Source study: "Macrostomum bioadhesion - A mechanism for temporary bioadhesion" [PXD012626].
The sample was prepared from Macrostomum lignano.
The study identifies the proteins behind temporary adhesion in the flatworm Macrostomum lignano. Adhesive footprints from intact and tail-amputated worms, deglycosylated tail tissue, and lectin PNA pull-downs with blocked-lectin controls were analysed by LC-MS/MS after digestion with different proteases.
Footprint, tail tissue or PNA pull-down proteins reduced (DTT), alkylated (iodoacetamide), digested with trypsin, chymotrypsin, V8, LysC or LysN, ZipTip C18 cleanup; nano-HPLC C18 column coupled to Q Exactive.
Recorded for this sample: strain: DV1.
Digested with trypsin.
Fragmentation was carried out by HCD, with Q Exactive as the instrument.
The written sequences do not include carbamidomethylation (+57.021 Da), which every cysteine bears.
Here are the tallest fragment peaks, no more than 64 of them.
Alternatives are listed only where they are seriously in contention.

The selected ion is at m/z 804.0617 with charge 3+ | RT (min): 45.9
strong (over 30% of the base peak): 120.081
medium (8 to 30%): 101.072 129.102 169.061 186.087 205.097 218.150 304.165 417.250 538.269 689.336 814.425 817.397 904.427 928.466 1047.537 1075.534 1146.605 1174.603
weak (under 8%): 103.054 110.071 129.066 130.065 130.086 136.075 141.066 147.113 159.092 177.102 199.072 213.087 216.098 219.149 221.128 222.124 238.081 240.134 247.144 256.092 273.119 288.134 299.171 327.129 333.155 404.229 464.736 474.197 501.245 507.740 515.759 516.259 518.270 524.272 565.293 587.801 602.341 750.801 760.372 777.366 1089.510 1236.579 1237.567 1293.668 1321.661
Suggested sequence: GQLFRPDNFVFGQSGAGNNWAK
Probability: 0.50
Alternatives: GQIFRPDNFVFGQSGAGNNWAK (confidence 0.50)
I/L variants: identical fragment masses.
Peak assignments (top candidate): immonium F (120.081); b2 (186.087); y9 (904.427); y8 (817.397); b9 (1075.534); y6 (689.336); a10 (1146.605); int VFG (304.165); b2-NH3 (169.061); b8 (928.466); b10 (1174.603); immonium Q (101.072); y1-H2O (129.102); b7 (814.425); b9^2 (538.269); a9 (1047.537); int FG (205.097); y2 (218.150); y1 (147.113); b5 (602.341); immonium W (159.092); y11 (1089.510); y3 (404.229); y1-NH3 (130.086); int GA (129.066); y12 (1236.579); int FGQ (333.155); int FV-CO (219.149); y7 (760.372); int PDN (327.129); b3 (299.171); a11 (1293.668); y10-H2O^2 (507.740); y4 (518.270); int FRPD (516.259); int FG-CO (177.102); int FV (247.144); int QS (216.098); int PD (213.087); b8^2 (464.736); y4-NH3 (501.245); b11 (1321.661); int GQS (273.119); int PDNF (474.197); b10^2 (587.801)